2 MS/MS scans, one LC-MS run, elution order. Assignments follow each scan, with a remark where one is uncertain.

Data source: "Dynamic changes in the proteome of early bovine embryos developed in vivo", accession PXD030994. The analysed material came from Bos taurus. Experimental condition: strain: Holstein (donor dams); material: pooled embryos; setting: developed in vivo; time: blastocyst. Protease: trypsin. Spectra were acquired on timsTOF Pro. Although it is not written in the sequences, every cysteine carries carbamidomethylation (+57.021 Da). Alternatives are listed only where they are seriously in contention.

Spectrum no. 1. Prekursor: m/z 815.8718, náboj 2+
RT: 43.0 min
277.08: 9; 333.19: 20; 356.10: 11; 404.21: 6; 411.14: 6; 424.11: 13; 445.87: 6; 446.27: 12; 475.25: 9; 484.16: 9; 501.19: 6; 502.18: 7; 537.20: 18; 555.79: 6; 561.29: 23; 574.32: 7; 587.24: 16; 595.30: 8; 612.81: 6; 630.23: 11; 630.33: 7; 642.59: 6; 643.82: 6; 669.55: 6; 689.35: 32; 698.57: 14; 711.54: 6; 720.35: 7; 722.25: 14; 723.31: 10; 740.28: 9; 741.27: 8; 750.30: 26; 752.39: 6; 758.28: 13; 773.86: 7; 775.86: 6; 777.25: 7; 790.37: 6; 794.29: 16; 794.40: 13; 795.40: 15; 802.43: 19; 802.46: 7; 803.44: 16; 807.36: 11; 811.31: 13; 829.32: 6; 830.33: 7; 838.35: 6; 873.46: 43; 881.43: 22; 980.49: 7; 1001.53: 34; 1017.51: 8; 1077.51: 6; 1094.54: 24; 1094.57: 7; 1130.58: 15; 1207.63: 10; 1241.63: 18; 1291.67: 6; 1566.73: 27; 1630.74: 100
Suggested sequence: MEM[Dioxidation]INVSGYVAQEK - 45% / M[Dioxidation]EMINVSGYVAQEK - 40%
These differ only in where the modification sits.
Explained peaks (first sequence):
  404.21 y3
  424.11 b3
  475.25 y4
  537.20 b4
  574.32 y5
  595.30 y11-H2O²⁺
  720.35 y6-NH3
  750.30 b6
  794.40 y7
  807.36 precursor-NH3²⁺
  881.43 y8
  980.49 y9
  1077.51 y10-NH3
  1094.54 y10
  1207.63 y11

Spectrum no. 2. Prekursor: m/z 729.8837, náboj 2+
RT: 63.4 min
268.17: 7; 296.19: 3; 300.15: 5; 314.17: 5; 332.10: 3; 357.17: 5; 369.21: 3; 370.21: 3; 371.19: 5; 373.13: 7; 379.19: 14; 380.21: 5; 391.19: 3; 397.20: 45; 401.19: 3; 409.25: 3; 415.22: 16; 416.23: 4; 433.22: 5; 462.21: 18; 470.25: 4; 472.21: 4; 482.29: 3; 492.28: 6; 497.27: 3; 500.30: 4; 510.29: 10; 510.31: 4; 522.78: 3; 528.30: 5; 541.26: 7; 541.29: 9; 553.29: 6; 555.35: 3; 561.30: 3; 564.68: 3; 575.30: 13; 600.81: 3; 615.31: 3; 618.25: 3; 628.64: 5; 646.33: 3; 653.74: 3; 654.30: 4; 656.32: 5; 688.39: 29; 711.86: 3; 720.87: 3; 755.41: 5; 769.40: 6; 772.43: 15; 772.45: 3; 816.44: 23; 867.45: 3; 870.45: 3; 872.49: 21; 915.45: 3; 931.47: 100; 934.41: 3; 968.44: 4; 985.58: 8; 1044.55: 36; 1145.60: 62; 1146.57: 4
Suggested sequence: EAITIN[Deamidated]QLLADEK - 99%
Explained peaks:
  300.15 internal LAD
  314.17 b3
  357.17 internal IN[Deamidated]Q
  397.20 b4-H2O
  415.22 b4
  462.21 y4
  500.30 a5
  510.29 b5-H2O
  522.78 y9²⁺
  528.30 b5
  575.30 y5
  688.39 y6
  720.87 precursor-H2O²⁺
  816.44 y7
  931.47 y8
  1044.55 y9
  1145.60 y10